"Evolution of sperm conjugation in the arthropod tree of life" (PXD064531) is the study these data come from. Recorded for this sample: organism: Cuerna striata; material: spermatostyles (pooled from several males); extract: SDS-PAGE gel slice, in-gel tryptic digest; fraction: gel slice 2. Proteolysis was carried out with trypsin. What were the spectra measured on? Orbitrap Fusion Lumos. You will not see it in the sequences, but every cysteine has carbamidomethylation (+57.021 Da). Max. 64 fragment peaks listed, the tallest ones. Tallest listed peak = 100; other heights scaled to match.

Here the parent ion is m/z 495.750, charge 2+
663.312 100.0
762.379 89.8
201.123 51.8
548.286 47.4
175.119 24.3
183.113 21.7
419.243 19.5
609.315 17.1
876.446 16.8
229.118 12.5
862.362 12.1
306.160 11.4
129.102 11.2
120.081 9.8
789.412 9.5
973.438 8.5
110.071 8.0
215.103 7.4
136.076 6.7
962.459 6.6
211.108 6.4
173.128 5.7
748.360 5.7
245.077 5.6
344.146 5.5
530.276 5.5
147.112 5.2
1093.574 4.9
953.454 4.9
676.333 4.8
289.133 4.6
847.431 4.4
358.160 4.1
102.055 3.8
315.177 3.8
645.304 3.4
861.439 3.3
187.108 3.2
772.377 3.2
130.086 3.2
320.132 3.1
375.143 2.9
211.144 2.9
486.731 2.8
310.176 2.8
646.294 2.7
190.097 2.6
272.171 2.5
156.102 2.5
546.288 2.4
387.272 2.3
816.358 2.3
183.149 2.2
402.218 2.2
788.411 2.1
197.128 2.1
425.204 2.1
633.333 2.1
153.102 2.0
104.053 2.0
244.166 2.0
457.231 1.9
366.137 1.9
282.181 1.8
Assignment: EVVDELMR
ID confidence: almost certain
Chemical formula: C41H71N11O15S; Monoisotopic mass: 989.4852 Da; Order not shown by the fragments: E1-V2
Fragment annotation: {"y5": 663.312, "y6": 762.379, "a2": 201.123, "y4": 548.286, "y1": 175.119, "y3": 419.243, "b2": 229.118, "y2": 306.160, "VD internal": 215.103, "b2-H2O": 211.108, "DE internal": 245.077, "VDE internal": 344.146, "y4-H2O": 530.276, "y2-NH3": 289.133, "DEL internal": 358.160, "a1": 102.055, "y5-H2O": 645.304, "VD-CO internal": 187.108, "b3-H2O": 310.176, "y3-NH3": 402.218, "b4-H2O": 425.204, "Imm-M": 104.053, "VDEL internal": 457.231}